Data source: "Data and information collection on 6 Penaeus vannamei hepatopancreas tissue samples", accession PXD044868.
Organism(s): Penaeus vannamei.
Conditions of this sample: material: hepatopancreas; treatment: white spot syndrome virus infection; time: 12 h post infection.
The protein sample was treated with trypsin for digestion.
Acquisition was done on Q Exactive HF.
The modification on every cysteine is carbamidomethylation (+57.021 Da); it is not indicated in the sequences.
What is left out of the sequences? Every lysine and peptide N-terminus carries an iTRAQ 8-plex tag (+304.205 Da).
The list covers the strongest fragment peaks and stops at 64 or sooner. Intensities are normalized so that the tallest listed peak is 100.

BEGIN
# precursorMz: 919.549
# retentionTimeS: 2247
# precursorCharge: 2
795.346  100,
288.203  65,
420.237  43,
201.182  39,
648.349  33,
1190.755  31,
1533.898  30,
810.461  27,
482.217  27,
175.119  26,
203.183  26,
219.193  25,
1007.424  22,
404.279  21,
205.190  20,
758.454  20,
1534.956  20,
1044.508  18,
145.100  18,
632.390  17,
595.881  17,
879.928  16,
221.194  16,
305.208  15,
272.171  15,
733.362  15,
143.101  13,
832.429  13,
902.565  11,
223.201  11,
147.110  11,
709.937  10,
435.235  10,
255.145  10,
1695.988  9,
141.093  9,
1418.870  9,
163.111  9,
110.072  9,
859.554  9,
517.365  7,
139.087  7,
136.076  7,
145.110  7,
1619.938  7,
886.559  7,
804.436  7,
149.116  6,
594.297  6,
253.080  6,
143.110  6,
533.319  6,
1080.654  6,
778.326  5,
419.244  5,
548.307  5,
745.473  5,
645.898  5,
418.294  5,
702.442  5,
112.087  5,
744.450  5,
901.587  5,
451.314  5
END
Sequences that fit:
1. DLDKPLLYPR | very strong, 99%
Mods: only the fixed ones; Chemical formula: C71[13C]14H140N20[15N]2O22; Calculated mass: 1837.0923 Da; Explained intensity: 25%; Cleavages seen: 8 of 9; Order not shown by the fragments: P5-L6
Fragment assignments:
112.09  immonium R-NH3
136.08  immonium Y
175.12  y1
255.15  y2-NH3
272.17  y2
420.24  b1
435.24  y3
533.32  b2
595.88  y7++
645.90  b6++
648.35  b3
702.44  b7++
709.94  y9++
758.45  y6
1080.65  b4
1190.76  y7
1418.87  y9